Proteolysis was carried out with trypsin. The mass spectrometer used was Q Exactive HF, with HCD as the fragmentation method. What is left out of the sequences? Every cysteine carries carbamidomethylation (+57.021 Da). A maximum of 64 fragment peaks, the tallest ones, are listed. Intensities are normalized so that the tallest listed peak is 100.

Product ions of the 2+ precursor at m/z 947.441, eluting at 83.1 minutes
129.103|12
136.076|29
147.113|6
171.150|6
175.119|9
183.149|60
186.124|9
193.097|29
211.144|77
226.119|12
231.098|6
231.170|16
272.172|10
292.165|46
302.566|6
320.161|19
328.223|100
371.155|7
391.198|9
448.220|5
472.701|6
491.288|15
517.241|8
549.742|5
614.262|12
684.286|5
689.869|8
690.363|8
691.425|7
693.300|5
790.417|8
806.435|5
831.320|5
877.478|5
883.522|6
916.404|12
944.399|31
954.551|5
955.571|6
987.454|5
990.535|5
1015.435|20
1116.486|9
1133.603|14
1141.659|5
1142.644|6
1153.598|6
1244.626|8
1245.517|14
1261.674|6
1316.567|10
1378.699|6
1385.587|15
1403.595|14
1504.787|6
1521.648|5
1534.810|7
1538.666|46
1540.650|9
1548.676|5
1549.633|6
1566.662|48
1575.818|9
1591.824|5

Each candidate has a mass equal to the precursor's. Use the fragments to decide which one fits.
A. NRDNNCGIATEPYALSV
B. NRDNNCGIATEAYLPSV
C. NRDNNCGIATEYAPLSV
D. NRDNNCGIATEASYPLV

Answer: D
Ion matches (b and y): 7 for A, 8 for B, 7 for C and 13 for D.

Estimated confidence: 0.99
Ions assigned: 136.08: imm Y, 231.17: y2, 328.22: y3, 472.70: b8²⁺, 491.29: y4, 549.74: b10-H2O²⁺, 614.26: b5, 693.30: b13-H2O²⁺, 831.32: b7, 916.40: a8, 944.40: b8, 1015.44: b9, 1116.49: b10, 1245.52: b11, 1316.57: b12, 1385.59: b13-H2O, 1403.60: b13, 1538.67: a14, 1549.63: b14-NH3, 1566.66: b14